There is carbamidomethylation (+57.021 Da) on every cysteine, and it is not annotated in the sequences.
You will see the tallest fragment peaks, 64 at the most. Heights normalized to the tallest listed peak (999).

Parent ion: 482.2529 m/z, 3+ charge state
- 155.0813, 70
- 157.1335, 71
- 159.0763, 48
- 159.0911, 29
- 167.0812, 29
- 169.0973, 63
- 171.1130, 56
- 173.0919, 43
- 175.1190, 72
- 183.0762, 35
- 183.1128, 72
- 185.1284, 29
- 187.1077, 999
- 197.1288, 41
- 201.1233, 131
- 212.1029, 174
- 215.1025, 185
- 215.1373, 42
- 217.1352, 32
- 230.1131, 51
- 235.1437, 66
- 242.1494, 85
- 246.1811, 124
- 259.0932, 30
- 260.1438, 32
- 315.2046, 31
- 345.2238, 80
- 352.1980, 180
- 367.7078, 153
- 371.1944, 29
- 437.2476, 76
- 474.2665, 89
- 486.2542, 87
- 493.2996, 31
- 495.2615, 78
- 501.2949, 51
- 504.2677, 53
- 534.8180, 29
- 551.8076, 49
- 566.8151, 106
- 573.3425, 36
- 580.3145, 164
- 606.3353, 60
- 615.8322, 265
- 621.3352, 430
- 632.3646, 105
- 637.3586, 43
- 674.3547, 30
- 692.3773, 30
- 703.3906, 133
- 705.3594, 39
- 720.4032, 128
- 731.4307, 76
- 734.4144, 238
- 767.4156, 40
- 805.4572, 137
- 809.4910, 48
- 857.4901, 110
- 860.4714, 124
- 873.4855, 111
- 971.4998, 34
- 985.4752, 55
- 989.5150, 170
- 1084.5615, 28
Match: DVAGIEEVKEEVK
Probability correct: 90%
Modifications: none
Elemental formula: C62H105N15O24
Monoisotopic mass: 1443.7457 Da
Matched intensity: 41%
Bond coverage: 9 of 12
Protein's organism: Aquifex aeolicus
Observed mass: 1443.737 Da
Order not shown by the fragments: D1-V2, V12-K13
Ion assignments:
- 155.0813, 70 (n/a)
- 157.1335, 71 (n/a)
- 159.0763, 48 (n/a)
- 159.0911, 29 (n/a)
- 167.0812, 29 (n/a)
- 169.0973, 63 (n/a)
- 171.1130, 56 (n/a)
- 173.0919, 43 (n/a)
- 175.1190, 72 (n/a)
- 183.0762, 35 (n/a)
- 183.1128, 72 (n/a)
- 185.1284, 29 (n/a)
- 187.1077, 999 (a2)
- 197.1288, 41 (n/a)
- 201.1233, 131 (n/a)
- 212.1029, 174 (n/a)
- 215.1025, 185 (b2)
- 215.1373, 42 (n/a)
- 217.1352, 32 (n/a)
- 230.1131, 51 (n/a)
- 235.1437, 66 (n/a)
- 242.1494, 85 (int AGI)
- 246.1811, 124 (y2)
- 259.0932, 30 (n/a)
- 260.1438, 32 (n/a)
- 315.2046, 31 (n/a)
- 345.2238, 80 (n/a)
- 352.1980, 180 (n/a)
- 367.7078, 153 (n/a)
- 371.1944, 29 (int AGIE)
- 437.2476, 76 (n/a)
- 474.2665, 89 (n/a)
- 486.2542, 87 (y4-H2O)
- 493.2996, 31 (n/a)
- 495.2615, 78 (y8++)
- 501.2949, 51 (n/a)
- 504.2677, 53 (y4)
- 534.8180, 29 (n/a)
- 551.8076, 49 (y9++)
- 566.8151, 106 (n/a)
- 573.3425, 36 (n/a)
- 580.3145, 164 (y10++)
- 606.3353, 60 (n/a)
- 615.8322, 265 (y11++)
- 621.3352, 430 (n/a)
- 632.3646, 105 (y5)
- 637.3586, 43 (n/a)
- 674.3547, 30 (n/a)
- 692.3773, 30 (n/a)
- 703.3906, 133 (n/a)
- 705.3594, 39 (n/a)
- 720.4032, 128 (n/a)
- 731.4307, 76 (y6)
- 734.4144, 238 (n/a)
- 767.4156, 40 (n/a)
- 805.4572, 137 (n/a)
- 809.4910, 48 (n/a)
- 857.4901, 110 (n/a)
- 860.4714, 124 (y7)
- 873.4855, 111 (n/a)
- 971.4998, 34 (y8-H2O)
- 985.4752, 55 (n/a)
- 989.5150, 170 (y8)
- 1084.5615, 28 (n/a)

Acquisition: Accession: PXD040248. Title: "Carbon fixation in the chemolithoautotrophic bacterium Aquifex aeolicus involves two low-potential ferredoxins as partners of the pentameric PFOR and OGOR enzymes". Species of origin: Aquifex aeolicus. Experimental condition: strain: VF5; material: cells; medium: SME mineral medium with thiosulfate under H2/CO2; time: late exponential phase; extract: total protein extract (5% SDS), S-Trap digestion. The protease used was trypsin. These are HCD spectra acquired on Q Exactive.